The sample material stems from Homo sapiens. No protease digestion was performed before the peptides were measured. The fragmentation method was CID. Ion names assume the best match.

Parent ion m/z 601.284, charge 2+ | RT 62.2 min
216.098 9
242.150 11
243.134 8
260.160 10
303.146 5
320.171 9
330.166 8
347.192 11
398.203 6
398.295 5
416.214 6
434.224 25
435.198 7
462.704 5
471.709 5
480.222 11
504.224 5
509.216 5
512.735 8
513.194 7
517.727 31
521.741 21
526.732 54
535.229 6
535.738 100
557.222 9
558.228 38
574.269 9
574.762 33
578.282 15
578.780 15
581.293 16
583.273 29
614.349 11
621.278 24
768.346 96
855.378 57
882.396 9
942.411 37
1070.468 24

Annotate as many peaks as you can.
y2 +QL (260.160), y3 +S (347.192), y4 +S (434.224), y5 +F (581.293), y7 +DW (882.396), b2 +YR (320.171), b3 +D (435.198), b4 +W (621.278), b5 +F (768.346), b6 +S (855.378), b7 +S (942.411), b7++ (471.709), b8 +Q (1070.468), b8++ (535.738), y2-H2O (242.150), y2-NH3 (243.134), y3-NH3 (330.166), y4-H2O (416.214), b2-NH3 (303.146), b7-H2O++ (462.704), b8-H2O++ (526.732), SQ internal (216.098)

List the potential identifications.
YRDWFSSQL - very strong, 99%

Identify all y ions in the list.
y2, y3, y4, y5 and y7.

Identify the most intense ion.
m/z: 535.738 | Ion: b8++ | Description: the first 8 residues (YRDWFSSQ), charge 2+

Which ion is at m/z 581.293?
The ion observed at m/z 581.293 is y5. It represents the last 5 residues (FSSQL), charge 1+.